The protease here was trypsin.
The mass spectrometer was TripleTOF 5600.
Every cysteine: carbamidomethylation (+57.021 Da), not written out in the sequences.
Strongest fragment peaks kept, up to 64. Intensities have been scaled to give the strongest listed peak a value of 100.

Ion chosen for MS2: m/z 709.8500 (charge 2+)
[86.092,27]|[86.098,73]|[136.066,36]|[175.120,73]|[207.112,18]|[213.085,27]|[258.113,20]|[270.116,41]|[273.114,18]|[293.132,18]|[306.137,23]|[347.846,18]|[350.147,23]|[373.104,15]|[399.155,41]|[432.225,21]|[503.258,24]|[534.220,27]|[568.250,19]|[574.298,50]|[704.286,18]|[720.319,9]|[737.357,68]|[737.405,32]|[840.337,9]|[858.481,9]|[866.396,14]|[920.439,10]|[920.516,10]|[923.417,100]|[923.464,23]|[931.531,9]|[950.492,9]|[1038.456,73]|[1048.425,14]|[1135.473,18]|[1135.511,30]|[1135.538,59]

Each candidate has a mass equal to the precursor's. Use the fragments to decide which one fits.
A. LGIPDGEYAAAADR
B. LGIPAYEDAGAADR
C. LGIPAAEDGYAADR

Pick A, LGIPDGEYAAAADR. Ion matches (b and y): 10 for A, 5 for B and 5 for C.

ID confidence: near certain, 99%
Identified fragments:
86.098	L/I immonium
175.120	y1
273.114	y2-17
399.155	internal-PDGE
432.225	y4
503.258	y5
568.250	y11^2+
574.298	y6
720.319	y7-17
737.357	y7
866.396	y8
923.417	y9
1038.456	y10
1135.511	y11